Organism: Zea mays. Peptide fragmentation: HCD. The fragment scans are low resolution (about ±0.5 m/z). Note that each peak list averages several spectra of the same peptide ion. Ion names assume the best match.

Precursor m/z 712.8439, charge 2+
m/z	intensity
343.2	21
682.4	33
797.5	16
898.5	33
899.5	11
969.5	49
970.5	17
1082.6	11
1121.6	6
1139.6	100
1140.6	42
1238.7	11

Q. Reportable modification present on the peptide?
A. No.

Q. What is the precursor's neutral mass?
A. It comes to 1423.673 Da, via (m/z − 1.00728) × 2.

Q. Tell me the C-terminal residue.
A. Arginine [R].

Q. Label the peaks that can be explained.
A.
mz,ion
682.4,y_6
797.5,y_7 +D
898.5,y_8 +T
969.5,y_9 +A
1082.6,y_10 +L
1139.6,y_11 +G
1238.7,y_12 +V
343.2,b_3 +WVG
1121.6,y_11-H2O
899.5,y_8 13C
970.5,y_9 13C
1140.6,y_11 13C

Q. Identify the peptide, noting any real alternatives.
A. WVGLATDFSEGSR (99%)

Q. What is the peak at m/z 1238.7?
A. The signal at m/z 1238.7 is annotated y_12: the last 12 residues (VGLATDFSEGSR), charge 1+.

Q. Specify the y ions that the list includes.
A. y6, y7, y8, y9, y10, y11 and y12.